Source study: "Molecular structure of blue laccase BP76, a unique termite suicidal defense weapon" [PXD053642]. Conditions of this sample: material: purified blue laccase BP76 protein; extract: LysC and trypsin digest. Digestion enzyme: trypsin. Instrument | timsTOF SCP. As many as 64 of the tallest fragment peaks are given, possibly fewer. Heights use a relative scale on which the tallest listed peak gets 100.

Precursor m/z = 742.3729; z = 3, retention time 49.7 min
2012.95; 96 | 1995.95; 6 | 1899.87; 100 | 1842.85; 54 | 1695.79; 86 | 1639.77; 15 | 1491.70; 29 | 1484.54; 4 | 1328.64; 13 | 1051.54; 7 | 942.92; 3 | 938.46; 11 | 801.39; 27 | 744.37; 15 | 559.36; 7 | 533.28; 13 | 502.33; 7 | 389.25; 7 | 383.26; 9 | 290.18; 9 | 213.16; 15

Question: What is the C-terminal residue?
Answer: Arginine [R].

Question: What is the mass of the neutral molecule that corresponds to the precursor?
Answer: The value is 2224.097 Da, the product of (m/z − 1.00728) and 3.

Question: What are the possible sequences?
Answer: IVLGFGFYNYLHGPNPFNR, probability 99%

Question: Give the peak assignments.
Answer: 213.16 -> b2, 383.26 -> b4, 533.28 -> y4, 744.37 -> y6, 801.39 -> y7, 1051.54 -> y9, 1328.64 -> y11, 1491.70 -> y12, 1695.79 -> y14, 1842.85 -> y15, 1899.87 -> y16, 1995.95 -> y17-NH3, 2012.95 -> y17

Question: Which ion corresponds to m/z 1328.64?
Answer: Ion y11 is the peak at m/z 1328.64: the last 11 residues (NYLHGPNPFNR), charge 1+.